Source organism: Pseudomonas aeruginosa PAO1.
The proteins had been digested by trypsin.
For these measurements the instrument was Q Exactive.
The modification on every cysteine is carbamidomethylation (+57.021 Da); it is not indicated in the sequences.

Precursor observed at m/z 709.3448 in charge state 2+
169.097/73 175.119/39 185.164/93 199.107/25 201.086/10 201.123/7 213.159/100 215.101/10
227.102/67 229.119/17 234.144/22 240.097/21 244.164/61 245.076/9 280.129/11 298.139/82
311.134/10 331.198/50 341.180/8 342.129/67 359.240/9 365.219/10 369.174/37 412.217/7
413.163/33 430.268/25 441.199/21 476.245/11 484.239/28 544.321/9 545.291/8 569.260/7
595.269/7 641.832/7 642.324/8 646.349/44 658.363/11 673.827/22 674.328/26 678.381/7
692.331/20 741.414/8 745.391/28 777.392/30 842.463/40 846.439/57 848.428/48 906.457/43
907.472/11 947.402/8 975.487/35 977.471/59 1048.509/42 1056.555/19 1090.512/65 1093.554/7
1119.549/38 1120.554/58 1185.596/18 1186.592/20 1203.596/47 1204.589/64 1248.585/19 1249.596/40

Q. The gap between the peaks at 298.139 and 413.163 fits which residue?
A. Gap: 115.024 | Match: aspartate (D) | Residue mass: 115.027

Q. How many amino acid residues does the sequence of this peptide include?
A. It has 13 residues.

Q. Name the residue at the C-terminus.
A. Residue: lysine (K).

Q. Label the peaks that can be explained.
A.
| m/z | ion |
|---|---|
| 244.164 | y2 |
| 331.198 | y3 |
| 430.268 | y4 |
| 545.291 | y5 |
| 692.331 | y6 |
| 906.457 | y8 |
| 1120.554 | y10 |
| 1249.596 | y11 |
| 673.827 | y12(2+) |
| 169.097 | b2 |
| 298.139 | b3 |
| 413.163 | b4 |
| 741.414 | y7-CH4SO |
| 842.463 | y8-CH4SO |
| 1056.555 | y10-CH4SO |
| 1185.596 | y11-CH4SO |
| 641.832 | y12-CH4SO(2+) |
| 280.129 | b3-H2O |
| 595.269 | b6-H2O |
| 342.129 | internal PED |
| 441.199 | internal PEDV |
| 674.328 | y12(2+) 13C |
| 1186.592 | y11-CH4SO 13C |

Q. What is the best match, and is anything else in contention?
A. APEDVTLM[Oxidation]DVSPK [very high]
Looks chimeric with: VLLDETSNNAALR (2+, m/z 708.38): y1 175.119, b2 213.159, y3 359.240, y5 544.321, y6 658.363, y7 745.391, y8 846.439, y9 975.487, y10 1090.512, y11 1203.596